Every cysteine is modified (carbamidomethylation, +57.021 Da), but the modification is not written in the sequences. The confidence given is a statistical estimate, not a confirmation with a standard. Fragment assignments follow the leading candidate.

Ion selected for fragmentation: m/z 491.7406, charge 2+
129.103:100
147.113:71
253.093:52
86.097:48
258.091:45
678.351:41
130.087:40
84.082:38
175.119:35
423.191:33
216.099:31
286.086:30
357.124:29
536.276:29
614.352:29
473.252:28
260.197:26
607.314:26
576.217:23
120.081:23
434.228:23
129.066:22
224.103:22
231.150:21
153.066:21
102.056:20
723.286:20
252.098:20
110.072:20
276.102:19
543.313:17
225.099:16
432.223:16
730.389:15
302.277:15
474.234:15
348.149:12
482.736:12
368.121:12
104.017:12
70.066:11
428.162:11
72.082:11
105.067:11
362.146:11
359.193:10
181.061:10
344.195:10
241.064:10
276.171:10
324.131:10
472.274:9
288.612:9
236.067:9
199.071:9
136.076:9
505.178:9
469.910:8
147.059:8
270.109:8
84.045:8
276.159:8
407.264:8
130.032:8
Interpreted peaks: y1 at 147.113, y2 at 260.197, y3 at 407.264, y6 at 730.389, y7^2 at 434.228, b2 at 253.093, b3 at 368.121, b4 at 505.178, b5 at 576.217, b5^2 at 288.612, b6 at 723.286, b6^2 at 362.146, y1-H2O at 129.103, y1-NH3 at 130.087, a2 at 225.099, parent-H2O^2 at 482.736, internal DHA at 324.131, K-NH3 immonium at 84.082, L/I immonium at 86.097, H immonium at 110.072, F immonium at 120.081
Likeliest peptide: DHDHAFLK
Confidence: almost certain
Formula: C44H63N13O13 | Precursor error: -0.2 ppm | Explained intensity: 43% | Backbone bonds with an ion: 7 of 7 | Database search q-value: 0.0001 | Taxon: Ectocarpus siliculosus | Stretches of unproven order: none

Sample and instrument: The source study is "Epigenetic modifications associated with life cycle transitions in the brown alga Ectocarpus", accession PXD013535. Sample species: Ectocarpus siliculosus. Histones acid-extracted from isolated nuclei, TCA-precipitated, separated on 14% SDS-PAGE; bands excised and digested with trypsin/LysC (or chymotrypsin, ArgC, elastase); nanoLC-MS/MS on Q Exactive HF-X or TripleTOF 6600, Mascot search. Digested with trypsin. Instrument: Q Exactive HF-X, HCD.